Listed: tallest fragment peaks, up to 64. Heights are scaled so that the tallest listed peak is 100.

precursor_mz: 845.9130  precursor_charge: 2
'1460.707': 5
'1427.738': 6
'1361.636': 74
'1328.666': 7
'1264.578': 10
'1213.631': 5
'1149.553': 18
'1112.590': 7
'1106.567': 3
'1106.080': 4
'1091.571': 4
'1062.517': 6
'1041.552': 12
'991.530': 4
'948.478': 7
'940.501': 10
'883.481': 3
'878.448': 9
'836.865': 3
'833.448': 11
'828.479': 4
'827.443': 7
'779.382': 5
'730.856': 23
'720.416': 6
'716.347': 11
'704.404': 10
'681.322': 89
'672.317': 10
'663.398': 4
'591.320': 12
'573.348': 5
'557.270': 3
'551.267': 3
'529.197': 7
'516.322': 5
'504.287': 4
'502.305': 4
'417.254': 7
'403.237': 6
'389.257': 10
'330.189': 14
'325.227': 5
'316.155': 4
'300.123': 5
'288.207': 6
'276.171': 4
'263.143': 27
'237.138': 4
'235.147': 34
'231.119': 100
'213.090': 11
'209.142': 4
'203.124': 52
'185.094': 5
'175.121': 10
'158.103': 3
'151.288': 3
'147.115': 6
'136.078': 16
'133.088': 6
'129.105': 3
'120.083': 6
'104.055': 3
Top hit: MVVPDSNDELSDLTR [0.99]
Elemental formula: C69H115N19O28S; Cleavages seen: 13 of 14
Interpreted peaks: 231.119 b2, 681.322 y12^2+, 1361.636 y12, 203.124 a2, 730.856 y13^2+, 1149.553 y10, 330.189 b3, 591.320 y5, 833.448 y7, 213.090 int. PD, 389.257 y3, 704.404 y6, 672.317 y12-H2O^2+, 1264.578 y11, 175.121 y1, 948.478 y8, 529.197 int. PDSND, 1062.517 y9, 1460.707 y13, 185.094 int. PD-CO, 300.123 int. PDS, 504.287 y4, 276.171 y2, 316.155 int. LSD, 104.055 immonium M

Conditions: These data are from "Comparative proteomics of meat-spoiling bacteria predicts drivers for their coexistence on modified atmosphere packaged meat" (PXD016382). Recorded for this sample: material: bacterial cells; medium: meat simulation medium; time: exponential growth phase. The digesting enzyme was trypsin. Spectra from Q Exactive HF-X, fragmentation method HCD.